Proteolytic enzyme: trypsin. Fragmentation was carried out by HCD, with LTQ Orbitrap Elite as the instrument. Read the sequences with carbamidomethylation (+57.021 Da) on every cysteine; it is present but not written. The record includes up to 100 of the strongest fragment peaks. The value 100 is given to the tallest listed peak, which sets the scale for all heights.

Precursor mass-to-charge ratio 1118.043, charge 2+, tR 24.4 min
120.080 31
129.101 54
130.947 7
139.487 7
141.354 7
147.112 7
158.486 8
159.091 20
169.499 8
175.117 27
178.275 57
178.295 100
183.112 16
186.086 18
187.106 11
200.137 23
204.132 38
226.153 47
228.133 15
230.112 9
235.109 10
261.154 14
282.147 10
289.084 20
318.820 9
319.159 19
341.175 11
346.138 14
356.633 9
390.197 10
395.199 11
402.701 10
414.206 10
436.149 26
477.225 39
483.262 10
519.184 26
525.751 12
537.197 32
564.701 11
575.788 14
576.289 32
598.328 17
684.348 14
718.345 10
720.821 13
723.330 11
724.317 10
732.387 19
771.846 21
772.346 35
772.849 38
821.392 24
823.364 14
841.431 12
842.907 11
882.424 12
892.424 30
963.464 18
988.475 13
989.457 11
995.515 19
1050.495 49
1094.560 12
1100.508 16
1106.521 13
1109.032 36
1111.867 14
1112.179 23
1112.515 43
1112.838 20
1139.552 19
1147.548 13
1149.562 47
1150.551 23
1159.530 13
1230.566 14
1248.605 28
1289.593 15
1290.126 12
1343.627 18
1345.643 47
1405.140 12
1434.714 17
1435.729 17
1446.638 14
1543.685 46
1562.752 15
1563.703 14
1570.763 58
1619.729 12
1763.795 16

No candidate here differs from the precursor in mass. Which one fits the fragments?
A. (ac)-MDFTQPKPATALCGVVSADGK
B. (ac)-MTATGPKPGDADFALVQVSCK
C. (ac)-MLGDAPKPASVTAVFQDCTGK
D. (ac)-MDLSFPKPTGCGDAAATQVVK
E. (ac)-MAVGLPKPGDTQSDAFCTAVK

(ac)-MDFTQPKPATALCGVVSADGK, choice A. Matched ions (b and y): 14 for A, 2 for B, 2 for C, 2 for D and 1 for E.

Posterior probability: 0.99
Peaks accounted for: 120.080 -> F immonium, 129.101 -> y1-H2O, 147.112 -> y1, 187.106 -> y2-NH3, 204.132 -> y2, 289.084 -> b2, 319.159 -> y3, 390.197 -> y4, 436.149 -> b3, 477.225 -> y5, 519.184 -> b4-H2O, 537.197 -> b4, 576.289 -> y6, 732.387 -> y8, 771.846 -> b14-H2O²⁺, 772.346 -> b14-NH3²⁺, 772.849 -> b14-NH3²⁺ M+1, 821.392 -> b15-H2O²⁺, 841.431 -> y17-NH3²⁺, 892.424 -> y9, 988.475 -> y10-NH3, 1109.032 -> precursor-H2O²⁺, 1159.530 -> b10, 1230.566 -> b11, 1248.605 -> y13, 1345.643 -> y14, 1543.685 -> b14-NH3